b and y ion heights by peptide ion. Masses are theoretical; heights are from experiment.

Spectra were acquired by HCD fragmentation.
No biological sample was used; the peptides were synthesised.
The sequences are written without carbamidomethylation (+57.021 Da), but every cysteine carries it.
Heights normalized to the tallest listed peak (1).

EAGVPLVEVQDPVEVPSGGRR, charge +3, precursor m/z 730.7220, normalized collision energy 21
201.087 | 0.02 b2 / 258.108 | 0.08 b3 / 357.177 | 0.13 b4 / 527.294 | 0.03 y10^2 / 567.314 | 0.01 b6 / 648.836 | 0.02 y12^2 / 698.371 | 0.06 y13^2 / 762.892 | 0.07 y14^2 / 812.426 | 0.09 y15^2 / 868.968 | 0.02 y16^2
917.495 | 1.00 y17^2 / 995.539 | 0.05 y19^2 / 1053.580 | 0.02 y10

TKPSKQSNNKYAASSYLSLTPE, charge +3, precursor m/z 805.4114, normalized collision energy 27
148.060 | 0.01 y1 / 230.150 | 0.02 b2 / 245.113 | 1.00 y2 / 346.161 | 0.04 y3 / 557.304 | 0.01 b10^2 / 674.354 | 0.02 b12^2 / 796.905 | 0.07 b15^2 / 878.437 | 0.03 b16^2 / 934.979 | 0.03 b17^2 / 978.495 | 0.04 b18^2
985.506 | 0.01 b9 / 1035.037 | 0.05 b19^2 / 1085.561 | 0.17 b20^2 / 1347.702 | 0.01 b12

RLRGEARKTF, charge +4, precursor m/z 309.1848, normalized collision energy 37
166.086 | 0.72 y1 / 213.650 | 0.26 b3^2 / 242.161 | 0.18 b4^2 / 270.192 | 0.56 b2 / 280.503 | 0.47 b7^3 / 306.682 | 1.00 b5^2 / 323.202 | 0.17 b8^3 / 342.201 | 0.54 b6^2 / 420.252 | 0.22 b7^2 / 683.395 | 0.20 b6

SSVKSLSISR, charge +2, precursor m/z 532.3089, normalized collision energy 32
175.071 | 0.08 b2 / 175.119 | 0.09 y1 / 262.151 | 0.02 y2 / 375.235 | 0.02 y3 / 395.743 | 0.25 y7^2 / 402.235 | 0.03 b4 / 445.277 | 0.09 y8^2 / 462.267 | 0.15 y4 / 488.793 | 0.06 y9^2 / 489.267 | 0.05 b5
575.351 | 0.19 y5 / 602.351 | 0.02 b6 / 662.383 | 1.00 y6 / 790.478 | 0.41 y7 / 889.547 | 0.06 y8

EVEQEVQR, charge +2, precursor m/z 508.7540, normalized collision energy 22
175.119 | 0.48 y1 / 229.118 | 0.42 b2 / 303.178 | 0.82 y2 / 330.177 | 0.28 y5^2 / 358.161 | 0.09 b3 / 394.698 | 0.50 y6^2 / 402.246 | 0.65 y3 / 444.233 | 0.07 y7^2 / 486.219 | 0.05 b4 / 531.289 | 0.88 y4
615.262 | 0.07 b5 / 659.347 | 0.68 y5 / 714.330 | 0.04 b6 / 788.390 | 1.00 y6 / 842.389 | 0.03 b7 / 887.458 | 0.02 y7

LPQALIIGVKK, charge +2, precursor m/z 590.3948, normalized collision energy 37
147.113 | 0.21 y1 / 211.144 | 0.16 b2 / 275.208 | 0.39 y2 / 339.203 | 0.09 b3 / 374.276 | 0.07 y3 / 410.240 | 0.46 b4 / 431.298 | 0.38 y4 / 485.326 | 0.04 y9^2 / 523.324 | 0.31 b5 / 533.853 | 1.00 y10^2
544.382 | 0.39 y5 / 636.408 | 0.12 b6 / 657.466 | 0.31 y6 / 749.492 | 0.01 b7 / 770.550 | 0.36 y7 / 806.513 | 0.02 b8 / 841.587 | 0.84 y8 / 905.582 | 0.01 b9 / 969.646 | 0.43 y9 / 1066.698 | 0.10 y10

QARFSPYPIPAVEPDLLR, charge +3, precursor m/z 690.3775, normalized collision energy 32
175.119 | 0.18 y1 / 288.203 | 0.02 y2 / 307.187 | 0.02 y5^2 / 344.182 | 0.13 b6^2 / 401.287 | 0.09 y3 / 425.714 | 0.08 b7^2 / 474.240 | 0.22 b8^2 / 505.287 | 0.31 y9^2 / 530.782 | 0.01 b9^2 / 579.309 | 0.04 b10^2
590.305 | 0.06 b5 / 613.367 | 0.31 y5 / 614.827 | 0.01 b11^2 / 687.357 | 0.04 b6 / 728.883 | 0.07 b13^2 / 742.409 | 0.15 y6 / 841.478 | 0.21 y7 / 850.421 | 0.74 b7 / 912.515 | 0.12 y8 / 947.473 | 0.02 b8
1009.568 | 1.00 y9 / 1060.557 | 0.28 b9 / 1122.652 | 0.02 y10 / 1219.704 | 0.02 y11

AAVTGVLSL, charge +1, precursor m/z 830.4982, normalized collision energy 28
132.102 | 0.01 y1 / 143.081 | 0.01 b2 / 219.134 | 0.06 y2 / 242.150 | 0.09 b3 / 332.218 | 0.10 y3 / 343.198 | 0.13 b4 / 400.219 | 0.87 b5 / 431.286 | 0.02 y4 / 488.308 | 0.04 y5 / 499.287 | 1.00 b6
589.356 | 0.15 y6 / 612.372 | 0.38 b7 / 688.424 | 0.04 y7 / 699.404 | 0.14 b8

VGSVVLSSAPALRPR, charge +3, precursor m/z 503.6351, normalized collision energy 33
157.097 | 0.14 b2 / 175.119 | 0.06 y1 / 244.129 | 0.21 b3 / 271.182 | 0.01 y4^2 / 272.172 | 0.05 y2 / 306.701 | 0.01 y5^2 / 343.198 | 0.13 b4 / 355.227 | 0.16 y6^2 / 390.746 | 0.08 y7^2 / 434.262 | 0.16 y8^2
442.266 | 0.02 b5 / 477.778 | 0.68 y9^2 / 534.320 | 1.00 y10^2 / 541.357 | 0.01 y4 / 555.350 | 0.01 b6 / 583.854 | 0.87 y11^2 / 633.388 | 0.12 y12^2 / 667.893 | 0.01 b14^2 / 676.904 | 0.16 y13^2 / 705.415 | 0.38 y14^2
709.447 | 0.10 y6 / 780.484 | 0.02 y7 / 867.516 | 0.02 y8 / 954.548 | 0.04 y9 / 1067.632 | 0.01 y10 / 1166.700 | 0.01 y11